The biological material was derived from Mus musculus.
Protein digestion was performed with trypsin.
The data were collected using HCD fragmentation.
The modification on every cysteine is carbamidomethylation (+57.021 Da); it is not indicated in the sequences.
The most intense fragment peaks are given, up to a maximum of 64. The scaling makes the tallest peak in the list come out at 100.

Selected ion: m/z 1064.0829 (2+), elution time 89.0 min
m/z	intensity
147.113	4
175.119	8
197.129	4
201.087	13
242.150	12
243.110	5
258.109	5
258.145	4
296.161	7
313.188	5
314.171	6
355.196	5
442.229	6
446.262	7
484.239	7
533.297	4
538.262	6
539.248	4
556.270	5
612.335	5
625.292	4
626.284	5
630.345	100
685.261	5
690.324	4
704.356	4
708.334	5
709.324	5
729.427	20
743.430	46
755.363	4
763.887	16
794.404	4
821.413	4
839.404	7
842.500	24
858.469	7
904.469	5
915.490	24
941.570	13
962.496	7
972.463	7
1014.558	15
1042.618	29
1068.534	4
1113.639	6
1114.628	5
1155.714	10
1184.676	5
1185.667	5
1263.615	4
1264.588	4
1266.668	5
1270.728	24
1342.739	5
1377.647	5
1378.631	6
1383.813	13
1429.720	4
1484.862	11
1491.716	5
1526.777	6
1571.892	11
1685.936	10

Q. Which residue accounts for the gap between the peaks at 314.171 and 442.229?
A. Between the peaks lies a gap of 128.058, matching glutamine (Q), for which the residue mass is 128.059.

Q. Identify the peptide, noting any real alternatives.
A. EALQNSTLDITVVLPSGLEK
Conf.: 99%
Next best: none found

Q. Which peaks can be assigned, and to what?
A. 147.113 [y1]; 201.087 [b2]; 242.150 [int LQ]; 243.110 [int QN]; 258.145 [y2-H2O]; 296.161 [b3-H2O]; 313.188 [int ALQ]; 314.171 [b3]; 355.196 [int LPSG]; 442.229 [b4]; 446.262 [y4]; 484.239 [int PSGLE]; 533.297 [y5]; 538.262 [b5-H2O]; 539.248 [b5-NH3]; 556.270 [b5]; 612.335 [y6-H2O]; 625.292 [b6-H2O]; 626.284 [b6-NH3]; 630.345 [y6]; 743.430 [y7]; 842.500 [y8]; 941.570 [y9]; 972.463 [b9]; 1042.618 [y10]; 1270.728 [y12]; 1383.813 [y13]; 1484.862 [y14]; 1571.892 [y15]; 1685.936 [y16]

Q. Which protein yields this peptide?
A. Protein cordon-bleu (Cobl, Q5NBX1), residues 56 to 75.

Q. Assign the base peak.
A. m/z: 630.345 | Ion: y6 | Description: the last 6 residues (PSGLEK), charge 1+

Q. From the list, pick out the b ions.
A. b2, b3, b4, b5 and b9.

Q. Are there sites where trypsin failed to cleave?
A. Count: 0.